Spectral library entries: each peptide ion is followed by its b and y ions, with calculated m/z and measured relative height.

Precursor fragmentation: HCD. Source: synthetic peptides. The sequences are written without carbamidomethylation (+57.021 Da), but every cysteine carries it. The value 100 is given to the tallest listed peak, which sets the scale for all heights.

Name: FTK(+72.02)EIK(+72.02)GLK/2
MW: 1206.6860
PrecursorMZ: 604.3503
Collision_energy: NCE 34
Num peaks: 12
147.113 100 y1
249.123 24 b2
260.197 23 y2
317.218 36 y3
480.292 16 y7^2
517.334 41 y4
530.816 24 y8^2
578.282 9 b4
630.419 43 y5
759.461 84 y6
959.577 91 y7
1060.625 38 y8

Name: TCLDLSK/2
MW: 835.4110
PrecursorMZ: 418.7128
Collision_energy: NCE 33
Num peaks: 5
147.113 43 y1
234.145 100 y2
347.229 47 y3
462.256 84 y4
575.340 86 y5

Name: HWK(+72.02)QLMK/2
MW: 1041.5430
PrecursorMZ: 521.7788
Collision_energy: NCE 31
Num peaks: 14
147.113 100 y1
278.153 24 y2
324.146 30 b2
326.664 11 b4^2
383.206 3 b5^2
391.237 12 y3
453.249 5 y6^2
519.296 7 y4
524.262 7 b3
652.320 30 b4
719.412 31 y5
765.404 23 b5
896.445 14 b6
905.491 14 y6

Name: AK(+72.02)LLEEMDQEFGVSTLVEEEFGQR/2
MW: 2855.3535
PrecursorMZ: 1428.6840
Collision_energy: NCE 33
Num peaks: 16
175.119 26 y1
272.160 98 b2
360.199 16 y3
385.245 77 b3
498.329 15 b4
507.267 32 y4
636.310 27 y5
765.353 37 y6
894.395 47 y7
993.464 32 y8
1106.548 24 y9
1207.595 22 y10
1294.627 100 y11
1393.696 14 y12
1450.717 49 y13
1597.786 46 y14